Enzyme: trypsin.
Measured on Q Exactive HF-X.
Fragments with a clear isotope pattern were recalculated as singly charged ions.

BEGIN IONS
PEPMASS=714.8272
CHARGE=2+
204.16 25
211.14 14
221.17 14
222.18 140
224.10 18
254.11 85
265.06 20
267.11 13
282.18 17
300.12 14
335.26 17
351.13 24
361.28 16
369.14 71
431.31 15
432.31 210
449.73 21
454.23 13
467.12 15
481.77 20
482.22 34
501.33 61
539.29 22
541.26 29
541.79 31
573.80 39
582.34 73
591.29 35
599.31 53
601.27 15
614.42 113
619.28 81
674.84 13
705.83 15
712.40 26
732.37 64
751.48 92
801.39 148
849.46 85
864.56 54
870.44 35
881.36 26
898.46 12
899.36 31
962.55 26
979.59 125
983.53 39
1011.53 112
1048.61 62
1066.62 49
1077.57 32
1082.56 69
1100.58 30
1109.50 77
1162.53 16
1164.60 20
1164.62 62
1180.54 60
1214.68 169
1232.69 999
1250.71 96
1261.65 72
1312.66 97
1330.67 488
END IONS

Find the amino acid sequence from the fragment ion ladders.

For precursor m/z 714.8272 and charge 2+: neutral mass 1427.640 Da.

Start at 19.018 (water plus a proton) and follow the y series from the C-terminus:
y? 222.18: +203.16 = a stretch of undetermined residues
y? 335.26: +113.08 = L/I
y? 432.31: +97.05 = P
y? 599.31: +167.00 = S(+79.97)
y? 712.40: +113.09 = L/I
y? 849.46: +137.06 = H
y? 1077.57: +228.11 = perhaps D + L/I, or E + V, or M + P (order unknown)
y? 1164.60: +87.03 = S
y? 1261.65: +97.05 = P
From the last y ion to the intact peptide (MH+): 167.00 = S(+79.97)

The b-ion series, read from the N-terminus, with a start of 1.007 (one proton):
b? 265.06: +264.05 = a stretch of undetermined residues
b? 467.12: +202.06 = perhaps A + M, or C + V, or D + S (order unknown)

Across the two ladders, b 467.12 to the complement of y 1077.57: 115.04 = D
Across the two ladders, b 467.12 to the complement of y 849.46: 113.07 = L/I

From these steps alone: S[Phospho]PSDLHLS[Phospho]PL<gap 203.16>. Read L as L or I.

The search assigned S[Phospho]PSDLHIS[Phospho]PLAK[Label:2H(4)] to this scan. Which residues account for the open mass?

AK[Label:2H(4)] weighs 203.157, for the gap of 203.16.
Whole peptide: calculated 1427.640 Da, measured 1427.640.

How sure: very high
Matched peaks: 222.18 (y2+), 335.26 (y3+), 432.31 (y4+), 599.31 (y5+), 712.40 (y6+), 849.46 (y7+), 481.77 (y8++), 1077.57 (y9+), 539.29 (y9++), 1164.60 (y10+), 1261.65 (y11+), 265.06 (b2+), 467.12 (b4+), 204.16 (y2-H2O+), 501.33 (y5-H3PO4+), 614.42 (y6-H3PO4+), 751.48 (y7-H3PO4+), 864.56 (y8-H3PO4+), 979.59 (y9-H3PO4+), 1066.62 (y10-H3PO4+), 573.80 (y10-H2O++), 582.34 (y11-H3PO4++), 254.11 (b3-H3PO4+), 369.14 (b4-H3PO4+), 619.28 (b6-H3PO4+), 732.37 (b7-H3PO4+), 1109.50 (b10-H3PO4+), 1180.54 (b11-H3PO4+), 705.83 (precursor-H2O++), 211.14 (int PL), 282.18 (int PLA), 300.12 (int PSD)